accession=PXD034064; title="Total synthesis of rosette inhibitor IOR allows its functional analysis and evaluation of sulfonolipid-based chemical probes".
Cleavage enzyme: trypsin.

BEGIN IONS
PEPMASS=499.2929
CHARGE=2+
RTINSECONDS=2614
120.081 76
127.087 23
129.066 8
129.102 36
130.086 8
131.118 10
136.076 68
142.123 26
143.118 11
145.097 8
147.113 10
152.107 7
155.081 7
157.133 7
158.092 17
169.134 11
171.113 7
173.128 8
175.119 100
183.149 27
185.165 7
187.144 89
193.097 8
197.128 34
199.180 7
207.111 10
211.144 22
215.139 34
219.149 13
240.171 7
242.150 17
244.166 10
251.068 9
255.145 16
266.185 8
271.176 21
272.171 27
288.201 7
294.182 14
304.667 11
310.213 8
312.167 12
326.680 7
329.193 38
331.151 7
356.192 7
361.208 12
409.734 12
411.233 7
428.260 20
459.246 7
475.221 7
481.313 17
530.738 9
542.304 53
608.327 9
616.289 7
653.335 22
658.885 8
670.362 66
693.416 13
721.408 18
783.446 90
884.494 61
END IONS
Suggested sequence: ITLQNVGPR - very strong, 99%
Elemental formula: C43H76N14O13 | Calculated mass: 996.5716 Da | Precursor error: -0.4 ppm | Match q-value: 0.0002 | Protein match: Calponin-homology (CH) domain-containing protein (PTSG_01042, F2TY83) | Location: 26-34 | Observed mass: 996.571 Da
What each peak is: internal GP-CO = 127.087, internal GP = 155.081, y1-NH3 = 158.092, y1 = 175.119, a2 = 187.144, b2-H2O = 197.128, b2 = 215.139, internal LQ = 242.150, y2-NH3 = 255.145, y2 = 272.171, b3-H2O = 310.213, y3-NH3 = 312.167, y3 = 329.193, internal LQN = 356.192, y4-NH3 = 411.233, y4 = 428.260, y5 = 542.304, y6-NH3 = 653.335, y6 = 670.362, y7 = 783.446, y8 = 884.494